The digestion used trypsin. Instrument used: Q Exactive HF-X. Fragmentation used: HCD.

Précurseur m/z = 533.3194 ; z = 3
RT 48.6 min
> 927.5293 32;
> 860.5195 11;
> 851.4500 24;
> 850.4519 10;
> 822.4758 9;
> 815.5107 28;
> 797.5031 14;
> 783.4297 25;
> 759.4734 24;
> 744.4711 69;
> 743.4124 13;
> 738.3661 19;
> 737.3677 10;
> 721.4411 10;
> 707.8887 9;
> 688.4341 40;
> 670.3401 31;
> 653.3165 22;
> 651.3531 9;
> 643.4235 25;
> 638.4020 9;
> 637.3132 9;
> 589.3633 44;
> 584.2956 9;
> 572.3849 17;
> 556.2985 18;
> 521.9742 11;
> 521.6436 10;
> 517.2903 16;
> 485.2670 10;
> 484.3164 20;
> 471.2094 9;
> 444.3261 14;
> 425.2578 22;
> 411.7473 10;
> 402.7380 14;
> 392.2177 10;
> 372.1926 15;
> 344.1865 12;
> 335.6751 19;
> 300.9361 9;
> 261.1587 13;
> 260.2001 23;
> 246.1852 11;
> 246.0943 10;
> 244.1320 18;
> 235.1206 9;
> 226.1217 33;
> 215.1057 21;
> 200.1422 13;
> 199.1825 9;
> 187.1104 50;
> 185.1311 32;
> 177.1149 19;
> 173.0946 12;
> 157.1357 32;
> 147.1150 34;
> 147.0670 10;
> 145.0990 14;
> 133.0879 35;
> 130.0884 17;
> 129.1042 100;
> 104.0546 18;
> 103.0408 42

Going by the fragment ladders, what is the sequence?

Precursor at m/z 533.3194 and 3+, hence neutral mass 1596.936 Da.

y series | from C-terminus | start H2O + H+ (19.018):
y1 147.1150: +128.0972 = K
y2 260.2001: +113.0851 = L/I
y4 444.3261: +184.1260 = a gap that fits A + L/I (order open)
y5 572.3849: +128.0588 = Q
y6 643.4235: +71.0386 = A
y7 744.4711: +101.0476 = T
y8 815.5107: +71.0396 = A
The whole peptide (MH+) lies 782.43 above the last y ion, matching a gap that this step does not resolve

Here is the b series, read from the N-terminus and starting from a proton (1.007):
b2 200.1422: +199.1349 = a gap that fits A + K (order open)
b4 425.2578: +225.1156 = a gap that fits P + Q (order open)
b5 556.2985: +131.0407 = M
b6 670.3401: +114.0416 = N
b7 783.4297: +113.0896 = L/I

These singly charged ions give only part of the sequence: <gap 199.1349><gap 225.1156>MNLATAQ<gap 184.1260>LK. Mass does not tell L from I, so L stands for either.

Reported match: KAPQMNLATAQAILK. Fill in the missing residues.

KA weighs 199.132, for the gap of 199.1349.
PQ weighs 225.111, for the gap of 225.1156.
AI weighs 184.121, for the gap of 184.1260.
Whole peptide: calculated 1596.902 Da, measured 1596.936.

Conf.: 0.90
Matched peaks: y1 = 147.1150 | y2 = 260.2001 | y4 = 444.3261 | y5 = 572.3849 | y6 = 643.4235 | y7 = 744.4711 | y8 = 815.5107 | b2 = 200.1422 | b4 = 425.2578 | b5 = 556.2985 | b6 = 670.3401 | b6²⁺ = 335.6751 | b7 = 783.4297 | b7²⁺ = 392.2177 | y1-H2O = 129.1042 | y1-NH3 = 130.0884 | y8-H2O = 797.5031 | b6-NH3 = 653.3165 | internal ATA-H2O = 226.1217 | internal ATA = 244.1320 | internal ATAQ = 372.1926 | internal PQMN = 471.2094 | internal PQMNL = 584.2956 | M immonium = 104.0546
Probably co-isolated: KLLEPGTTAVTELVK (3+), giving y2 = 246.1852 | b4 = 484.3164 | y5 = 589.3633 | y6 = 688.4341 | y7 = 759.4734 | y8 = 860.5195